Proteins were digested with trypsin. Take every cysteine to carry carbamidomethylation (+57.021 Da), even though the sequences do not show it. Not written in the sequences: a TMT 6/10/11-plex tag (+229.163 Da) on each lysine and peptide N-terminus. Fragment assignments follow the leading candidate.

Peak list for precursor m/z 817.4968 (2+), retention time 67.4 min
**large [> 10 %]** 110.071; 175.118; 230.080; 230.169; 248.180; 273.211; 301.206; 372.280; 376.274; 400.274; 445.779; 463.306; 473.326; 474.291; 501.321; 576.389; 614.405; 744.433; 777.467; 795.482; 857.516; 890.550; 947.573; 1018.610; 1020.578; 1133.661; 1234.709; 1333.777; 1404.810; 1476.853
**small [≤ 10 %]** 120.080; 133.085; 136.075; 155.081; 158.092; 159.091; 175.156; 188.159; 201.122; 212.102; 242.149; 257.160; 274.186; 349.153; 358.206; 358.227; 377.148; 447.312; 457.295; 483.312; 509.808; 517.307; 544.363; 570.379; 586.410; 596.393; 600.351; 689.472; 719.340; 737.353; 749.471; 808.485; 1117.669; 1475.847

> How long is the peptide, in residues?
Its length is 14 residues.

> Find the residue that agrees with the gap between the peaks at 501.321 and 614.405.
For a gap of 113.084, the match is leucine or isoleucine (L/I), with residue mass 113.084.

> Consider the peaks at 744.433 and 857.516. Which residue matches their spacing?
Observed 113.083, residue mass 113.084, matched to leucine or isoleucine (L/I).

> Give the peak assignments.
136.08 (imm Y), 158.09 (y1-NH3), 175.12 (y1), 201.12 (int. VT), 230.17 (cleaved tag), 242.15 (int. LGA), 257.16 (y2-NH3), 273.21 (a1), 274.19 (y2), 301.21 (b1), 358.21 (y3-NH3), 372.28 (a2), 400.27 (b2), 473.33 (a3), 483.31 (b3-H2O), 501.32 (b3), 517.31 (y5), 586.41 (a4), 596.39 (b4-H2O), 614.41 (b4), 744.43 (y8), 749.47 (a5), 777.47 (b5), 808.49 (p-H2O^2), 857.52 (y9), 890.55 (b6), 947.57 (b7), 1018.61 (b8), 1020.58 (y10), 1117.67 (b9), 1133.66 (y11), 1234.71 (y12), 1333.78 (y13)

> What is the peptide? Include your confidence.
{"AVTLYLGAVAATVR": "99%"}

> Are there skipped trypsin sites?
The peptide contains none.